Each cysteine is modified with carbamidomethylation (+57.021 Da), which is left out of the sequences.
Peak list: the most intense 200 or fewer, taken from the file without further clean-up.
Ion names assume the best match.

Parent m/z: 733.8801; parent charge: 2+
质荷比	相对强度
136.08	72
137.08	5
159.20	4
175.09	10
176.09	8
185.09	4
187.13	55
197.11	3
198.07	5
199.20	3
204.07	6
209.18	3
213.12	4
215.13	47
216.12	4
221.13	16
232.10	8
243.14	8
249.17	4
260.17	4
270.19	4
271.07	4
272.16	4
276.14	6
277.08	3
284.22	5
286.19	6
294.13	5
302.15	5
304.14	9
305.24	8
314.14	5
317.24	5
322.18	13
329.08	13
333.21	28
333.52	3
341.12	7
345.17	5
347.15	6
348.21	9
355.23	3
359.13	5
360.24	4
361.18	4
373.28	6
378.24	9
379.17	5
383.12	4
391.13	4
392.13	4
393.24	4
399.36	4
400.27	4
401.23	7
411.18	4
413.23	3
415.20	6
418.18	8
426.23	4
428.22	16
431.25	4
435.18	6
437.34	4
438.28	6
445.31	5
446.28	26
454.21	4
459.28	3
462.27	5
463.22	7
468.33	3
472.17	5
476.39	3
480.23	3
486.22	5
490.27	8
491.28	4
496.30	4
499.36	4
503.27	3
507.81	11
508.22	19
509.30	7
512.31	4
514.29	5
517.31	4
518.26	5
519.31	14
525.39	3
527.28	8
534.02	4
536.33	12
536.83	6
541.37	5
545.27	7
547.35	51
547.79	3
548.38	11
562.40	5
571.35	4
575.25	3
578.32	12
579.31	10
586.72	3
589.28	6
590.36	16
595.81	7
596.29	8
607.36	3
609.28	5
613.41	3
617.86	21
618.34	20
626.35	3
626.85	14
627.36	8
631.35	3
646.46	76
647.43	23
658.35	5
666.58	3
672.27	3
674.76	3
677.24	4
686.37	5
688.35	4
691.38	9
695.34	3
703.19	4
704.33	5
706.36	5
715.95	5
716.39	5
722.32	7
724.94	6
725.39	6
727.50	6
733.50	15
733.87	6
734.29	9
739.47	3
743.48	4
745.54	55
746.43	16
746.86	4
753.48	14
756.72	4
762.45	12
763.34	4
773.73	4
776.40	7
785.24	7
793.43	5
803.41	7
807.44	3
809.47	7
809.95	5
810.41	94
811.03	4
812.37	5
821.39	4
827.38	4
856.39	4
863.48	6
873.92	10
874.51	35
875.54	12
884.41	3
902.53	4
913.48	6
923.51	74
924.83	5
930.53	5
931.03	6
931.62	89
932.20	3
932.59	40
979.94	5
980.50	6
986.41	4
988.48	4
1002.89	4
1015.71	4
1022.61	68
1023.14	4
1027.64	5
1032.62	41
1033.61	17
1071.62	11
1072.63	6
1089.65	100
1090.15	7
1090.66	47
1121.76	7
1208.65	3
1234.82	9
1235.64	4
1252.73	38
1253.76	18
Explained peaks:
175.09,y1 +R
232.10,y2 +G
333.21,y3 +T
446.28,y4 +I
547.35,y5 +T
646.46,y6 +V
745.54,y7 +V
874.51,y8 +E
931.62,y9 +G
1032.62,y10 +T
1089.65,y11 +G
1252.73,y12 +Y
626.85,y12^2+
215.13,b2 +DV
378.24,b3 +Y
435.18,b4 +G
536.33,b5 +T
722.32,b7 +GE
821.39,b8 +V
428.22,y4-H2O
727.50,y7-H2O
1071.62,y11-H2O
197.11,b2-H2O
518.26,b5-H2O
575.25,b6-H2O
704.33,b7-H2O
803.41,b8-H2O
187.13,a2
136.08,imm Y
647.43,y6 iso1
746.43,y7 iso1
875.54,y8 iso1
1033.61,y10 iso1
1253.76,y12 iso1
Assignment: DVYGTGEVVTITGR
Probability correct: 0.99
Competing matches: n/a
Formula: C63H103N17O23 | Mass error: +3.0 ppm | Share of listed intensity explained: 42% | Bonds covered: 12 of 13 | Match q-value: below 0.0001 | Residues the ladder does not order: D1-V2

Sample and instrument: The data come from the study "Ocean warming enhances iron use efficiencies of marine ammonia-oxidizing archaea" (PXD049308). Organism(s): Nitrosopumilus maritimus SCM1. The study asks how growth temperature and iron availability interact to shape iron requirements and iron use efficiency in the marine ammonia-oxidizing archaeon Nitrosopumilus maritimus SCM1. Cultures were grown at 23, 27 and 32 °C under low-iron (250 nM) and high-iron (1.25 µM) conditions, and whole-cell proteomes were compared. Experimental condition: strain: SCM1; material: whole cells; medium: trace metal clean medium with 1 mM ammonia. Protease for the digest: trypsin. Source instrument: Orbitrap Fusion. Fragment masses are of low resolution, good to about 0.5 m/z.